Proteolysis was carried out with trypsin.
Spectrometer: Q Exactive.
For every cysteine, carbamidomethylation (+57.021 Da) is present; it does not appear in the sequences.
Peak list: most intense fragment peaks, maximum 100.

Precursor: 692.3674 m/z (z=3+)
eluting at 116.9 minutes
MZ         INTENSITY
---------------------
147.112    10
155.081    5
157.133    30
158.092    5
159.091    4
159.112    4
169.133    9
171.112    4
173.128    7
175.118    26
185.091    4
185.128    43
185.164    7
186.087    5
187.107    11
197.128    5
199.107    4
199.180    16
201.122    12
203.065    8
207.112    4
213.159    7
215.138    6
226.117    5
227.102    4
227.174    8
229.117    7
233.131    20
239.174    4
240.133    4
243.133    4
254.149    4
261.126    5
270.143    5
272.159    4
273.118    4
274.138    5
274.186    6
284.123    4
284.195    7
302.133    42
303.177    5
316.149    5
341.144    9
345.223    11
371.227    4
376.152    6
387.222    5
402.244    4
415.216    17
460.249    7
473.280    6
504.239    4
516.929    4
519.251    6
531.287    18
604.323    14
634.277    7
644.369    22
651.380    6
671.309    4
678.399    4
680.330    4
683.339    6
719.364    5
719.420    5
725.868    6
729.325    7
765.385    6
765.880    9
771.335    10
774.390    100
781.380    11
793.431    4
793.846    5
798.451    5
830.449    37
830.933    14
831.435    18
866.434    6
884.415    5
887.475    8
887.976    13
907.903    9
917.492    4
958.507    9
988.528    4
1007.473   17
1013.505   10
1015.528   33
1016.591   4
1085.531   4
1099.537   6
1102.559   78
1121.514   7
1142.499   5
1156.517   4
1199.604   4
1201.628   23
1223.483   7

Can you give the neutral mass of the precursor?
Taking the proton mass 1.00728 off the m/z and then multiplying by 3 gives 2074.080 Da.

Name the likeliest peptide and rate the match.
SDVLLPGADVSLDDRAYLR (prob. 90%)

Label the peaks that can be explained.
158.092 [y1-NH3], 175.118 [y1], 203.065 [b2], 226.117 [internal-PGA], 274.138 [a3], 284.123 [b3-H2O], 302.133 [b3], 316.149 [internal-SLD], 341.144 [internal-PGAD], 387.222 [a4], 415.216 [b4], 604.323 [y10(2+)], 678.399 [y5], 725.868 [y13(2+)], 765.385 [y14-H2O(2+)], 765.880 [y14-NH3(2+)], 774.390 [y14(2+)], 793.431 [y6], 830.933 [y15(2+)], 831.435 [y15(2+) 13C], 887.475 [y16(2+)], 887.976 [y16(2+) 13C]

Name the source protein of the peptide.
SEC24 homolog C, COPII coat complex component (sec24c, A0A671WJJ9), residues 1077 to 1095.

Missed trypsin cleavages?
1 skipped, after R15.

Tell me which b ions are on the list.
b2, b3 and b4.